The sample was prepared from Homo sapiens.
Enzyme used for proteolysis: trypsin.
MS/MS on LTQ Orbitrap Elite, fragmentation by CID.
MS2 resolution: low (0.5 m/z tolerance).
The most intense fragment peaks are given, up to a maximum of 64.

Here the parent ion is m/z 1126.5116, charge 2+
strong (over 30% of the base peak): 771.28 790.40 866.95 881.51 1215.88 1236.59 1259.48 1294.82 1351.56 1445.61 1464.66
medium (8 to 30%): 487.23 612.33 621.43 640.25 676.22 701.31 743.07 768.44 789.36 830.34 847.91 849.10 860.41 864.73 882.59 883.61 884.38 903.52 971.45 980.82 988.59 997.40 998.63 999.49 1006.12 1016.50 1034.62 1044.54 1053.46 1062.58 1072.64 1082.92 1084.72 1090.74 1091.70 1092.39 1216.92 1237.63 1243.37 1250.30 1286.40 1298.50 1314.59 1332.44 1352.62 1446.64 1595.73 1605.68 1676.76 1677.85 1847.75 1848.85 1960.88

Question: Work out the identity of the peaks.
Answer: 790.40 (y7) | 903.52 (y8) | 1034.62 (y9) | 1236.59 (y11) | 1351.56 (y12) | 676.22 (y12^2) | 1464.66 (y13) | 1595.73 (y14) | 866.95 (y15^2) | 1006.12 (y17^2) | 1062.58 (y18^2) | 1016.50 (b8) | 612.33 (y6-H2O) | 640.25 (b5-NH3) | 771.28 (b6-NH3) | 884.38 (b7-NH3) | 999.49 (b8-NH3) | 1332.44 (b11-NH3) | 1445.61 (b12-NH3) | 1605.68 (b13-NH3) | 1676.76 (b14-NH3) | 1960.88 (b17-NH3) | 1053.46 (b18^2 or y18-H2O^2) | 1847.75 (y16 or b16-NH3) | 1237.63 (y11 iso1) | 1352.62 (y12 iso1) | 1677.85 (b14-NH3 iso1)

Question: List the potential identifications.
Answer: QLYDHMIDDSMIC(cam)AGNLQK (99%)

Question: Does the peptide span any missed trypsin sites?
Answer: None were missed.